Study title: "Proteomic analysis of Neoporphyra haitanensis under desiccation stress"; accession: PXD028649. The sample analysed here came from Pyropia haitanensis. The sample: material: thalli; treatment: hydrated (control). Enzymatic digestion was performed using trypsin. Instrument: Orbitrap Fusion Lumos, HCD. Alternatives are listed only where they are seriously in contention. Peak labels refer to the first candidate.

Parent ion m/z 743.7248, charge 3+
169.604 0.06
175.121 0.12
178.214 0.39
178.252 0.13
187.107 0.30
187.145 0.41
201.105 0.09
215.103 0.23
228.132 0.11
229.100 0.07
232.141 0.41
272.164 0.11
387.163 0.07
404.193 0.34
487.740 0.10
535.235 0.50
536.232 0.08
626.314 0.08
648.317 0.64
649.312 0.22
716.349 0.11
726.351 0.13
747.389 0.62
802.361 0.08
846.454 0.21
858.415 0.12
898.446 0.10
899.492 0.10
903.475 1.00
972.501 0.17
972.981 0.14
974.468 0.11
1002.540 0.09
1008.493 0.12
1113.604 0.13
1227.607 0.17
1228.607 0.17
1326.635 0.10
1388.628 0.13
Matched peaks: 175.121: y1; 187.145: a2; 232.141: y2; 272.164: b3; 387.163: y4-NH3; 404.193: y4; 535.235: y5; 648.317: y6; 747.389: y7; 846.454: y8; 903.475: y9; 1002.540: y10; 1113.604: b11; 1227.607: b12; 1228.607: b12 13C
Call: TIGVALNLESDNVGVVLMGDGR [highly likely]
Calculated monoisotopic mass: 2228.1471 Da
Share of listed intensity explained: 60%
Bond coverage: 11 of 21
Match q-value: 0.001
Order taken from the database: T1-G3, V4-D11, G19-D20